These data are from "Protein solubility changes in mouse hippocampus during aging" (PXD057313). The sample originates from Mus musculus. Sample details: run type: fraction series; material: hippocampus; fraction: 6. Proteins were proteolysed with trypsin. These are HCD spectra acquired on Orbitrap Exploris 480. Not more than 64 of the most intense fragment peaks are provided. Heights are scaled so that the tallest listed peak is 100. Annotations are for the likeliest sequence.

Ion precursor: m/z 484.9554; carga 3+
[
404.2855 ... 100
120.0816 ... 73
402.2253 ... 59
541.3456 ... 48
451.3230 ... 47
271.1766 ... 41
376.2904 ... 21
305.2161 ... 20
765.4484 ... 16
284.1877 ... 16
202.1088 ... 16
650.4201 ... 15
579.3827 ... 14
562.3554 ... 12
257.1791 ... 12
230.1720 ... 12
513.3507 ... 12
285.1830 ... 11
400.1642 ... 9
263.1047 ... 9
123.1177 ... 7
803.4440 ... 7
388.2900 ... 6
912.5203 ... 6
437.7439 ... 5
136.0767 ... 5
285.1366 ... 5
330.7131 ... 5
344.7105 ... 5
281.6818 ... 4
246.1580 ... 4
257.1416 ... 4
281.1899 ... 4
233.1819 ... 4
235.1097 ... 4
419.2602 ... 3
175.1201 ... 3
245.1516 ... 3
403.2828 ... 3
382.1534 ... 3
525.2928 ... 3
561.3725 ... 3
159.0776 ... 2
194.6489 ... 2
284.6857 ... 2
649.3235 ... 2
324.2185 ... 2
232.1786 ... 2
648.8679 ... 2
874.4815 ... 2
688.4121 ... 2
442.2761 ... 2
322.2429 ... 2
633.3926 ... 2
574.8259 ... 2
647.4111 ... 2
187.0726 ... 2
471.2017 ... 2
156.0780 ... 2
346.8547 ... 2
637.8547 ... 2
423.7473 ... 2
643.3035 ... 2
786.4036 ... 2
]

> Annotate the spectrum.
imm(F) 120.0816 | internal-DA-CO 159.0776 | internal-DA 187.0726 | internal-FD-CO 235.1097 | internal-HF-CO 257.1416 | internal-FD 263.1047 | b(2)++ 271.1766 | y(2)-NH3++ 281.6818 | internal-HF 285.1366 | intact tag 305.2161 | b(3)++ 344.7105 | a(1) 376.2904 | internal-HFD 400.1642 | b(4)++ 402.2253 | b(1) 404.2855 | b(5)++ 437.7439 | y(1) 451.3230 | internal-HFDA 471.2017 | a(2) 513.3507 | y(6)++ 525.2928 | b(2) 541.3456 | y(2)-H2O 561.3725 | y(2)-NH3 562.3554 | y(2) 579.3827 | y(3)-NH3 633.3926 | y(3) 650.4201 | b(3) 688.4121 | y(4) 765.4484 | b(4) 803.4440 | b(5) 874.4815 | y(5) 912.5203

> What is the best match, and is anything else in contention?
(tmtpro)-VHFDAQK(tmtpro)
Probability: 0.99
Competing matches: none

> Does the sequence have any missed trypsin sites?
It has none.

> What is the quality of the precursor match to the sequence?
The calculated m/z is 484.9533, so the error is +4.2 ppm.